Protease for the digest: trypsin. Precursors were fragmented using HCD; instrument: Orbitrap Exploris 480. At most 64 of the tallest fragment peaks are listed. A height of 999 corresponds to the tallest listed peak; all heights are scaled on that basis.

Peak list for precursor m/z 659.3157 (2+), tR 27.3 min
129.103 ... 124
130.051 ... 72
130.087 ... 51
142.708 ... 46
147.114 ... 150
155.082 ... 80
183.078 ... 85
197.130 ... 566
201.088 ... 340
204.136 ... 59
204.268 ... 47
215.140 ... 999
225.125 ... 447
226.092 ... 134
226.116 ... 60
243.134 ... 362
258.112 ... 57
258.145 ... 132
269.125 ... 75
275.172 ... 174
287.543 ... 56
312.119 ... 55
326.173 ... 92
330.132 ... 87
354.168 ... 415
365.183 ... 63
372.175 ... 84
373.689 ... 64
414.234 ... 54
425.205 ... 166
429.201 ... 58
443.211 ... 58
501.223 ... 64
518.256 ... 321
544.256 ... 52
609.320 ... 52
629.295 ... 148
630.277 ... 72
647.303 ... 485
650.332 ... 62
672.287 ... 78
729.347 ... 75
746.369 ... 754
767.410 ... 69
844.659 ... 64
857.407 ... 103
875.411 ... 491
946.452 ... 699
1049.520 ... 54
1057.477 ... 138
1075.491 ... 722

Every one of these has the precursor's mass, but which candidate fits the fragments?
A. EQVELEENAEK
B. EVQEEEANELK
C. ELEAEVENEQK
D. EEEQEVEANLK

Candidate C.

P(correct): 99%
Identified fragments: y1 at 147.114; y2 at 275.172; y4 at 518.256; y5 at 647.303; y6 at 746.369; y6^2 at 373.689; y7 at 875.411; y8 at 946.452; y9 at 1075.491; b2 at 243.134; b3 at 372.175; b4 at 443.211; y1-H2O at 129.103; y1-NH3 at 130.087; y2-NH3 at 258.145; y4-NH3 at 501.223; y5-H2O at 629.295; y5-NH3 at 630.277; y6-NH3 at 729.347; y7-H2O at 857.407; y7-H2O^2 at 429.201; y9-H2O at 1057.477; b2-H2O at 225.125; b3-H2O at 354.168; b4-H2O at 425.205; a2 at 215.140; int(EA-H2O) at 183.078; int(EA) at 201.088; int(EAE-H2O) at 312.119; int(EAE) at 330.132